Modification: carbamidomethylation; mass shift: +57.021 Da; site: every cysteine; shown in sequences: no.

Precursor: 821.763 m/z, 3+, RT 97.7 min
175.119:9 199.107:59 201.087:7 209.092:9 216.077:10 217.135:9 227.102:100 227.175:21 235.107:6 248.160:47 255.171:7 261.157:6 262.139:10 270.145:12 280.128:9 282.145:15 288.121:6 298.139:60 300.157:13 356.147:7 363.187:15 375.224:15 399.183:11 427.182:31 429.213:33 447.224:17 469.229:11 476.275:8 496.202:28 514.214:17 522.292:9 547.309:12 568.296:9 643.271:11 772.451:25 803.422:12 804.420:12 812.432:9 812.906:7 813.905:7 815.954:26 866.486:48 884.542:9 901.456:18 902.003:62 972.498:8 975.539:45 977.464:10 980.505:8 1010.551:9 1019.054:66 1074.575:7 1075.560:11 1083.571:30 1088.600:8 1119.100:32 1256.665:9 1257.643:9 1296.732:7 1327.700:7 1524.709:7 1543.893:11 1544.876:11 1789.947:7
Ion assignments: [(248.16, "y2+ +TK"), (363.19, "y3+ +D"), (476.28, "y4+ +L"), (547.31, "y5+ +A"), (1543.89, "y14+"), (772.45, "y14++"), (815.95, "y15++ +S"), (866.49, "y16++ +T"), (902.00, "y17++ +A"), (975.54, "y18++ +F"), (1019.05, "y19++ +S"), (1083.57, "y20++ +E"), (1119.10, "y21++ +A"), (227.10, "b2+ +[Delta:H(2)C(2)]-EA"), (298.14, "b3+ +A"), (427.18, "b4+ +E"), (514.21, "b5+ +S"), (1074.58, "y20-H2O++"), (209.09, "b2-H2O+"), (280.13, "b3-H2O+"), (496.20, "b5-H2O+"), (643.27, "b6-H2O+"), (199.11, "a2+"), (270.15, "a3+"), (201.09, "AE internal"), (235.11, "SF internal"), (288.12, "AES internal"), (300.16, "ALD internal")]
Proposed peptide: [Delta:H(2)C(2)]-EAAESFATSPLSYRPVAIALDTK - 85%
Modified residues: an acetaldehyde adduct on the N-terminus
Matched intensity: 68%
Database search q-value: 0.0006
Protein match: Pyruvate kinase PKLR (Pklr, P53657)
Residues: 136-158
Residues the ladder does not order: E1-A2, P10-I18, T22-K23

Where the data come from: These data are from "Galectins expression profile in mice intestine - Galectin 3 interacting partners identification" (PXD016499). This sample is of Mus musculus origin. The sample: strain: C57BL/6; material: jejunum enterocytes. The proteins were cleaved with trypsin. The method of fragmentation was HCD.